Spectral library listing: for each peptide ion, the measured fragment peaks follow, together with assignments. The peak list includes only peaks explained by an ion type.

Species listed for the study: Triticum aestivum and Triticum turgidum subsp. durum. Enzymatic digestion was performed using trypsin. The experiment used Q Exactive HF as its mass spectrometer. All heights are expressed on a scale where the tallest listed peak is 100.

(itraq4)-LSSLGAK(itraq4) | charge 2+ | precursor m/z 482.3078
145.109	22	tag ion
230.198	5	a1
258.192	5	b1
291.214	22	y1
345.222	2	b2
362.250	7	y2
414.247	4	b3-H2O
419.272	19	y3
432.257	5	b3
473.298	3	parent-H2O(2+)
527.331	3	b4-H2O
532.355	7	y4
545.337	2	b4
602.364	2	b5
619.390	10	y5
688.409	1	y6-H2O
706.420	29	y6
963.605	100	parent
How sure: very high, 99%

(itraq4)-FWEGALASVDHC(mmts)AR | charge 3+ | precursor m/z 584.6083
101.070	4	internal GA-CO
110.071	15	immonium H
120.080	15	immonium F
129.066	4	internal GA
145.108	25	tag ion
159.091	20	immonium W
175.118	13	y1
225.096	6	internal DH-CO
253.093	7	internal DH
266.609	12	y4(2+)
292.176	15	b1
324.119	5	y5(2+)
395.150	11	y3
417.167	6	y7(2+)
478.252	11	b2
515.187	7	y4-NH3
532.210	56	y4
607.295	14	b3
647.234	44	y5
664.317	70	b4
735.354	100	b5
746.302	13	y6
833.338	51	y7
848.435	23	b6
904.366	23	y8
How sure: very high, 99%